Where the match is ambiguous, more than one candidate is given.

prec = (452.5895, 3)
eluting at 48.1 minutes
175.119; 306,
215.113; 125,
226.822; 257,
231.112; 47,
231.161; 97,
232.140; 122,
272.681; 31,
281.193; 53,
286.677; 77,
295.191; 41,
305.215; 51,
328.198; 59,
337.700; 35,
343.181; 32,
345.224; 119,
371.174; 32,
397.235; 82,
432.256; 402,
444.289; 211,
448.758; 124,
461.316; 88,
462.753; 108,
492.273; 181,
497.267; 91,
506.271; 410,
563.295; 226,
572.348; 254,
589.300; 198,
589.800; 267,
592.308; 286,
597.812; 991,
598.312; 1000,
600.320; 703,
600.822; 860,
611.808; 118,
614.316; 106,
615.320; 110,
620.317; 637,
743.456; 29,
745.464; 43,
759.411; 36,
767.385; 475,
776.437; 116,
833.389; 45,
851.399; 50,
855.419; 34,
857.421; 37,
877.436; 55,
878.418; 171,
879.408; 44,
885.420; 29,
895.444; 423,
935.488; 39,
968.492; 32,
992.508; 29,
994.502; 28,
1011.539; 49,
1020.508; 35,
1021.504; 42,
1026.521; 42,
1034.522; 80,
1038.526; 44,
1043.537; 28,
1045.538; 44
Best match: [TMTpro]-RQFGMSIGR, probability 0.99
Formula: C52[13C]7H99N17[15N]2O15S; Precursor mass error: +0.2 ppm; Bonds covered: 8 of 8; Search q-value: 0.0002; From protein: Acyl-coenzyme A dehydrogenase (Bd2174, Q6ML47); Measured neutral mass: 1354.747 Da; Stretches of unproven order: none
Interpreted peaks:
175.119; 306 <y1>,
215.113; 125 <y2-NH3>,
226.822; 257 <unassigned>,
231.112; 47 <unassigned>,
231.161; 97 <b1 2+>,
232.140; 122 <y2>,
272.681; 31 <unassigned>,
281.193; 53 <unassigned>,
286.677; 77 <b2-NH3 2+>,
295.191; 41 <b2 2+>,
305.215; 51 <cleaved tag>,
328.198; 59 <y3-NH3>,
337.700; 35 <unassigned>,
343.181; 32 <unassigned>,
345.224; 119 <y3>,
371.174; 32 <unassigned>,
397.235; 82 <b4 2+>,
432.256; 402 <y4>,
444.289; 211 <unassigned>,
448.758; 124 <unassigned>,
461.316; 88 <b1>,
462.753; 108 <b5 2+>,
492.273; 181 <unassigned>,
497.267; 91 <b6-H2O 2+>,
506.271; 410 <b6 2+>,
563.295; 226 <y5>,
572.348; 254 <b2-NH3>,
589.300; 198 <unassigned>,
589.800; 267 <unassigned>,
592.308; 286 <unassigned>,
597.812; 991 <unassigned>,
598.312; 1000 <unassigned>,
600.320; 703 <unassigned>,
600.822; 860 <unassigned>,
611.808; 118 <unassigned>,
614.316; 106 <unassigned>,
615.320; 110 <unassigned>,
620.317; 637 <y6>,
743.456; 29 <unassigned>,
745.464; 43 <unassigned>,
759.411; 36 <unassigned>,
767.385; 475 <y7>,
776.437; 116 <b4-NH3>,
833.389; 45 <unassigned>,
851.399; 50 <unassigned>,
855.419; 34 <unassigned>,
857.421; 37 <unassigned>,
877.436; 55 <y8-H2O>,
878.418; 171 <y8-NH3>,
879.408; 44 <unassigned>,
885.420; 29 <unassigned>,
895.444; 423 <y8>,
935.488; 39 <unassigned>,
968.492; 32 <unassigned>,
992.508; 29 <unassigned>,
994.502; 28 <b6-NH3>,
1011.539; 49 <b6>,
1020.508; 35 <unassigned>,
1021.504; 42 <unassigned>,
1026.521; 42 <unassigned>,
1034.522; 80 <unassigned>,
1038.526; 44 <unassigned>,
1043.537; 28 <unassigned>,
1045.538; 44 <unassigned>

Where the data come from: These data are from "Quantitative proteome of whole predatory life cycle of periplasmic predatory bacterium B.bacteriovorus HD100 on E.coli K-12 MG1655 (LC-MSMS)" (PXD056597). The sample derives from Bdellovibrio bacteriovorus HD100. Sample conditions: strain: HD100 and K-12 MG1655; material: cell pellet; genotype: wild type; medium: Ca/HEPES buffer. The proteins had been digested by trypsin. Analysis was carried out on Orbitrap Fusion Lumos.